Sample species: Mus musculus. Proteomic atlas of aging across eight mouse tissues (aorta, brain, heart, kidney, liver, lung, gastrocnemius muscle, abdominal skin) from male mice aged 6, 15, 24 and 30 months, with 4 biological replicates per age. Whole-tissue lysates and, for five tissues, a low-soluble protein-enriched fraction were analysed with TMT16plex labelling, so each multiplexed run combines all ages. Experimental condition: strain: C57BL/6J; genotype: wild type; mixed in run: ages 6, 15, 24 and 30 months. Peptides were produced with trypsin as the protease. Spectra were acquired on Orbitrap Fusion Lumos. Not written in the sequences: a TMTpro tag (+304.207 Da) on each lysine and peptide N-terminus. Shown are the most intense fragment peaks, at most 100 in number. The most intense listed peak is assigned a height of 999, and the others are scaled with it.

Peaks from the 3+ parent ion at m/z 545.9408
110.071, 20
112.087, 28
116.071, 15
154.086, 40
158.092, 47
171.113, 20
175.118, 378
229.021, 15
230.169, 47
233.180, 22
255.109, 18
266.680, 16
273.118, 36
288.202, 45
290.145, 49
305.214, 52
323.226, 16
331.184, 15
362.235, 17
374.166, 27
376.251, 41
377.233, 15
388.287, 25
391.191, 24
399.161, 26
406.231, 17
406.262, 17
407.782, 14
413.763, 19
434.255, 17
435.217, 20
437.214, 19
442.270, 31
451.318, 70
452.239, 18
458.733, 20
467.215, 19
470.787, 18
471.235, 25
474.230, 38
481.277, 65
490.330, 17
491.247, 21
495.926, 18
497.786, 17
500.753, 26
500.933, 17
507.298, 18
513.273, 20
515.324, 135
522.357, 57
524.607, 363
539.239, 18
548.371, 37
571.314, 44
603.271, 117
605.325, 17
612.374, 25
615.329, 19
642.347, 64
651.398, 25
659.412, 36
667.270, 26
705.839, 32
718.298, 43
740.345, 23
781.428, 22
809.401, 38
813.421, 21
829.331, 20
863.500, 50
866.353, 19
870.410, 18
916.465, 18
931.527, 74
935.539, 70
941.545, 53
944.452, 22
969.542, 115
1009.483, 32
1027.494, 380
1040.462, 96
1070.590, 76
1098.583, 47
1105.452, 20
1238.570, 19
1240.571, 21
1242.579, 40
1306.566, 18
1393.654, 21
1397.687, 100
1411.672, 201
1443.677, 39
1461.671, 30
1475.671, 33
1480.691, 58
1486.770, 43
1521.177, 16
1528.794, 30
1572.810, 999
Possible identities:
1) ARPPQDEM[Oxidation]TDR (very high, 99%)
Molecular formula: C60[13C]7H111N19[15N]2O24S
Calculated mass: 1634.8007 Da
Error: -0.1 ppm
Share of listed intensity explained: 35%
Observed mass: 1634.801 Da
Order not fixed by the main ion series: P3-D6
Annotation: 175.12 [y1], 290.15 [y2], 391.19 [y3], 667.27 [y5], 376.25 [b1], 266.68 [b2++], 969.54 [b6], 1098.58 [b7], 158.09 [y1-NH3], 273.12 [y2-NH3], 374.17 [y3-NH3], 474.23 [y4-CH4SO], 603.27 [y5-CH4SO], 718.30 [y6-CH4SO], 1040.46 [y9-CH4SO], 515.32 [b2-NH3], 612.37 [b3-NH3], 1397.69 [b10-CH4SO], 1443.68 [b10-H2O], 941.55 [a6], 1070.59 [a7], 524.61 [p-CH4SO+++], 112.09 [Imm-R-NH3], 305.21 [intact tag]